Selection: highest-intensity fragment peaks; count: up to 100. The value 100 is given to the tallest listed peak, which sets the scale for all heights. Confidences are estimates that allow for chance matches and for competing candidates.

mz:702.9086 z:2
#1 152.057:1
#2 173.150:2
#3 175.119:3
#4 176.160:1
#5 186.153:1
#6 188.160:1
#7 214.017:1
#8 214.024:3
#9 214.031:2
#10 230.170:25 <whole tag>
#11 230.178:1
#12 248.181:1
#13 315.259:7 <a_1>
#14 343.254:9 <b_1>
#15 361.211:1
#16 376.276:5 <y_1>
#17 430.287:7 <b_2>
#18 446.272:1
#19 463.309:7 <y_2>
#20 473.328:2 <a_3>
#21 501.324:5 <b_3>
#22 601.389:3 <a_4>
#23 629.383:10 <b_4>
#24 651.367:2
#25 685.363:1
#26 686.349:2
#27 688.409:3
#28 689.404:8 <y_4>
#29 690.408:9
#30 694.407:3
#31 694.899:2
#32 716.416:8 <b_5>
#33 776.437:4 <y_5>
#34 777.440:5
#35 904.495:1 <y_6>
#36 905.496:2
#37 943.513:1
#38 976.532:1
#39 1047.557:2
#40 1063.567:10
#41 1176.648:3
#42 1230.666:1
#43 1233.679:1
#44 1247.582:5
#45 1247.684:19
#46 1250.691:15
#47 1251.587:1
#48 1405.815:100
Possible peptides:
1. [TMT6plex]-LSAQSPESK[TMT6plex] - 99%
PTMs: a TMT 6/10/11-plex tag on the N-terminus and a TMT 6/10/11-plex tag on K9
Theoretical neutral mass: 1403.8026 Da
Error: +0.0 ppm
Taxon: Homo sapiens
Measured neutral mass: 1403.803 Da
Stretches of unproven order: P6-E7

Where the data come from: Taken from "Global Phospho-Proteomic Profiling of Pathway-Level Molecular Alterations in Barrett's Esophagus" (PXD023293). Organism of origin: Homo sapiens. Recorded for this sample: material: esophageal biopsy; multiplexed: Barrett's esophagus, paired adjacent normal and non-Barrett's control biopsies. Digestion was done with trypsin. The mass spectrometer used for acquisition was Q Exactive HF-X. The peak lists were processed by MaxQuant, which moves fragments of known charge to their 1+ m/z.